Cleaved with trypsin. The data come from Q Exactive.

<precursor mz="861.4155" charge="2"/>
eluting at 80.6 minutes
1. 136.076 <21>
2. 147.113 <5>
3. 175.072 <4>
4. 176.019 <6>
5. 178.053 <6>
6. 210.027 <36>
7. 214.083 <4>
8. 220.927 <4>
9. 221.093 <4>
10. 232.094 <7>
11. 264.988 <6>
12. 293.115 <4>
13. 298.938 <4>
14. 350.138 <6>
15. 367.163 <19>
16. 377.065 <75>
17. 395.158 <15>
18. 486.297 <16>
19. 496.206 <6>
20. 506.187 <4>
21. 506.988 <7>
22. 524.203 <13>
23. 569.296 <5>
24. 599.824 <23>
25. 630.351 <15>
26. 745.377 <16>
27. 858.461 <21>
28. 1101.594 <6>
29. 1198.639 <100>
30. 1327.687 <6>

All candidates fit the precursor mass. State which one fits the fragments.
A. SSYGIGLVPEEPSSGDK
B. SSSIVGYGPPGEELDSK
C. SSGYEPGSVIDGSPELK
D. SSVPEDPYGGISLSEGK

SSGYEPGSVIDGSPELK, labeled C.

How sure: 99%
Fragment annotation:
mz,ion
147.113,y1 +K
486.297,y4 +PEL
630.351,y6 +GS
745.377,y7 +D
858.461,y8 +I
1101.594,y11 +GSV
1198.639,y12 +P
599.824,y12++
1327.687,y13 +E
175.072,b2 +SS
232.094,b3 +G
395.158,b4 +Y
524.203,b5 +E
214.083,b3-H2O
506.187,b5-H2O
367.163,a4
496.206,a5
221.093,int(GY)
293.115,int(YE)
350.138,int(GYE)
569.296,int(PGSVID)
136.076,Y immonium